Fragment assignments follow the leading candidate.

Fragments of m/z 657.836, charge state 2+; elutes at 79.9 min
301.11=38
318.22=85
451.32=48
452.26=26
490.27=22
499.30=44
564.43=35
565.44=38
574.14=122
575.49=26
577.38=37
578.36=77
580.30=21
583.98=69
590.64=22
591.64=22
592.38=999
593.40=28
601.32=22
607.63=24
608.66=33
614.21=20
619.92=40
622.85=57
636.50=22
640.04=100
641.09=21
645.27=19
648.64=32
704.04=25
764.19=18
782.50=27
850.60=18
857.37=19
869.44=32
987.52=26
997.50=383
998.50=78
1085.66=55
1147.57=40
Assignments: {"318.22": "y2 +WL", "452.26": "b1 +[TMTpro]-F", "580.30": "b2 +Q", "782.50": "b4 +DS", "869.44": "b5 +S", "997.50": "b6 +Q", "998.50": "b6 iso1"}
Interpretation: [TMTpro]-FQDSSQWL
Conf.: 99%
Mods: a TMTpro tag on the N-terminus
Elemental formula: C54[13C]7H88N12[15N]2O18
Explained intensity: 23%
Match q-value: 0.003
Protein match: Retinoschisin (RS1, O15537)
Species: Homo sapiens
Residues whose order the peaks leave open: D3-S4, W7-L8

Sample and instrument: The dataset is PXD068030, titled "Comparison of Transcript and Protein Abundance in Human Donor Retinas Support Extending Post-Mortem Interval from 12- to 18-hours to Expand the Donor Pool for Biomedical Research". The specimen is from Homo sapiens. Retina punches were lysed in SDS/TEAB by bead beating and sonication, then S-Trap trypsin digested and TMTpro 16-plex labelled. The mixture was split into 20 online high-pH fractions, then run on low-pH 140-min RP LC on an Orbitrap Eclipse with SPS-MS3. The sample: material: retina (macular punch inferior to fovea); mixed in multiplex: post-mortem interval 12 h and 18 h, 7 donors; fraction: high pH fraction 23% acetonitrile. Protease: trypsin. The instrument was Orbitrap Eclipse, and the fragmentation method was CID. Expect fragment mass errors of up to 0.5 m/z.